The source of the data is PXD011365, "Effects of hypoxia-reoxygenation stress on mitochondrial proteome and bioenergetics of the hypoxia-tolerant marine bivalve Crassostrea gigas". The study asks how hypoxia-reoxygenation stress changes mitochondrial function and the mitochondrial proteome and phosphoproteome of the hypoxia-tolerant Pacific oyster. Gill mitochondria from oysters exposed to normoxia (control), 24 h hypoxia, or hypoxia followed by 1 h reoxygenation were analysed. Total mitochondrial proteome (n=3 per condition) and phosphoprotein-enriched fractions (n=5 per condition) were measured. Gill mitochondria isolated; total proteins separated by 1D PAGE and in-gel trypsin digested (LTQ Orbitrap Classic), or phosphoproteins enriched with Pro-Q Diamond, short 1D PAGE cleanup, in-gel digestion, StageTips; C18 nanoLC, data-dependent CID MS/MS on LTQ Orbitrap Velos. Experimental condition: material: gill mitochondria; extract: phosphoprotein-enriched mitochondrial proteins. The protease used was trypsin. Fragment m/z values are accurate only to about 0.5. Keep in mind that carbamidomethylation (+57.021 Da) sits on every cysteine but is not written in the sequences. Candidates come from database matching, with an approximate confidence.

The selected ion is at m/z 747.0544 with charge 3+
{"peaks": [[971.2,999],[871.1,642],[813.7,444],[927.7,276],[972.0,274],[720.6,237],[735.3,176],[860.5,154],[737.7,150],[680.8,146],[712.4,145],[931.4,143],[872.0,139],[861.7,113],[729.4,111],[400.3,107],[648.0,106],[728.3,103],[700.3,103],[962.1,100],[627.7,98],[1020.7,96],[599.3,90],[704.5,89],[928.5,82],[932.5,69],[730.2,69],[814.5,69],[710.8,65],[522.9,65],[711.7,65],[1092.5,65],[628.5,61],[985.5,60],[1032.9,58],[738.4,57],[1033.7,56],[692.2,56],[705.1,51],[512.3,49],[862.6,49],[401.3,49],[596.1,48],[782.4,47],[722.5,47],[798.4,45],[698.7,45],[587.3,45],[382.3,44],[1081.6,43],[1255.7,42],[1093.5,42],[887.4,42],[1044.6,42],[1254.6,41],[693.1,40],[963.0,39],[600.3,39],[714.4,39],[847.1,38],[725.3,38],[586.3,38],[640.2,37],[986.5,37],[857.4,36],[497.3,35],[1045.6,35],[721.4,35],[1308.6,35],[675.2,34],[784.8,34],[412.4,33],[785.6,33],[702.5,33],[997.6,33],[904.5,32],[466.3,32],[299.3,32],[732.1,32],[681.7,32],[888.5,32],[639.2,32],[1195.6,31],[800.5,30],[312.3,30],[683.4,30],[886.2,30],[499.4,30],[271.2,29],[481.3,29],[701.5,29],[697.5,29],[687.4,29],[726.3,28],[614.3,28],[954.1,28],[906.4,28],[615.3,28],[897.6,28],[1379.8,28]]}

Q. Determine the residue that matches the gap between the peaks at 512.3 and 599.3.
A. The spacing of 87.0 matches serine (S), whose residue mass is 87.0.

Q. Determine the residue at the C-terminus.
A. R (arginine).

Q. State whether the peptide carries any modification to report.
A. None.

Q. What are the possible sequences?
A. GAAVSLDGEGKPIIACTSTVHR, probability 99%

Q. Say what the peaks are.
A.
mz,ion
299.3,b4
312.3,y2
499.4,b6
512.3,y4
599.3,y5
600.3,y5 isotope
614.3,b7
627.7,y11 2+
648.0,y18 3+
680.8,y19 3+
700.3,y6
704.5,y20 3+
720.6,y13 2+
728.3,y21 3+
782.4,b9-H2O
800.5,b9
813.7,y15 2+
857.4,b10
860.5,y7
871.1,y16 2+
927.7,y17 2+
931.4,y8
932.5,y8 isotope
962.1,y18-H2O 2+
971.2,y18 2+
985.5,b11
986.5,b11 isotope
1020.7,y19 2+
1044.6,y9
1045.6,y9 isotope
1195.6,b13
1254.6,y11
1308.6,b14
1379.8,b15

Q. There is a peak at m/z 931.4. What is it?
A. m/z 931.4: y8, the last 8 residues (ACTSTVHR), charge 1+.